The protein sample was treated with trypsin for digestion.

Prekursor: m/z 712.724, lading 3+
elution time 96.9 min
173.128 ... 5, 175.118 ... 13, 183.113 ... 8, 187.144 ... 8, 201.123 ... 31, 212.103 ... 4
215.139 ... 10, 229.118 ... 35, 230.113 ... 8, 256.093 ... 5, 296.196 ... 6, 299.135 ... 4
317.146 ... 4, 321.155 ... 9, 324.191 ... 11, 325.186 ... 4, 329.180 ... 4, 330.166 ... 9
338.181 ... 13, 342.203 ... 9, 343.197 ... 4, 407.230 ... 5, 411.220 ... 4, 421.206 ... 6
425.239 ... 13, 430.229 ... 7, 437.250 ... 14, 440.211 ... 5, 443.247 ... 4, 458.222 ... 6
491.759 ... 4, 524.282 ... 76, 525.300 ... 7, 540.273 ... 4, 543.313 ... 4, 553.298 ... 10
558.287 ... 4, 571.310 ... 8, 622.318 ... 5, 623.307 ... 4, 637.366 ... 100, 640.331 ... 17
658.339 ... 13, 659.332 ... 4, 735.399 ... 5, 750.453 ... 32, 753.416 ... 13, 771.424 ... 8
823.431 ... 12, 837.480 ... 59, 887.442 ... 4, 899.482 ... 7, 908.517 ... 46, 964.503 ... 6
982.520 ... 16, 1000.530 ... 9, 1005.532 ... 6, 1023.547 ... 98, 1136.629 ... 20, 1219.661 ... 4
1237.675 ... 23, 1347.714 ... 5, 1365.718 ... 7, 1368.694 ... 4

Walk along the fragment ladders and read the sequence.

Taking the precursor at m/z 712.724 with its charge of 3+, we get a neutral mass of 2135.150 Da.

Start at 19.018 (water plus a proton) and follow the y series from the C-terminus:
y1 175.118: +156.100 = R
y2 338.181: +163.063 = Y
y3 437.250: +99.069 = V
y4 524.282: +87.032 = S
y5 637.366: +113.084 = L/I
y6 750.453: +113.087 = L/I
y7 837.480: +87.027 = S
y8 908.517: +71.037 = A
y9 1023.547: +115.030 = D
y10 1136.629: +113.082 = L/I
y11 1237.675: +101.046 = T
From: last y ion; to: whole peptide (MH+); difference: 898.48 = residues left unassigned

The b ions, taken from the N-terminus, build up from a proton (1.007):
b2 229.118: +228.111 = a gap that fits D + L/I, or E + V, or M + P (order open)
b3 342.203: +113.085 = L/I
b4 443.247: +101.044 = T
b5 571.310: +128.063 = Q
b6 658.339: +87.029 = S
b7 771.424: +113.085 = L/I
b8 899.482: +128.058 = Q
b9 1000.530: +101.048 = T

Together the steps give <228.111>LTQSLQTLDASLLSVYR, with each open stretch written as its mass. L is written for L/I.

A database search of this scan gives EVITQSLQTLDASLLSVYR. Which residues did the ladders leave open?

228.111: EV, 228.111 by calculation
The whole peptide comes to 2135.147 Da, against 2135.150 measured.

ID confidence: very strong
Peak labels: 175.118 [y1], 338.181 [y2], 437.250 [y3], 524.282 [y4], 637.366 [y5], 750.453 [y6], 837.480 [y7], 908.517 [y8], 1023.547 [y9], 1136.629 [y10], 1237.675 [y11], 229.118 [b2], 342.203 [b3], 443.247 [b4], 571.310 [b5], 658.339 [b6], 771.424 [b7], 899.482 [b8], 1000.530 [b9], 321.155 [y2-NH3], 1005.532 [y9-H2O], 1219.661 [y11-H2O], 1347.714 [y12-H2O], 324.191 [b3-H2O], 425.239 [b4-H2O], 553.298 [b5-H2O], 640.331 [b6-H2O], 753.416 [b7-H2O], 982.520 [b9-H2O], 1368.694 [b13-H2O], 201.123 [a2], 543.313 [a5], 187.144 [internal IT-CO], 212.103 [internal TQ-H2O], 215.139 [internal IT], 230.113 [internal TQ], 299.135 [internal TQS-H2O], 317.146 [internal TQS], 325.186 [internal ITQ-H2O], 329.180 [internal QSL], 330.166 [internal TLD], 343.197 [internal ITQ], 430.229 [internal ITQS], 458.222 [internal QTLD]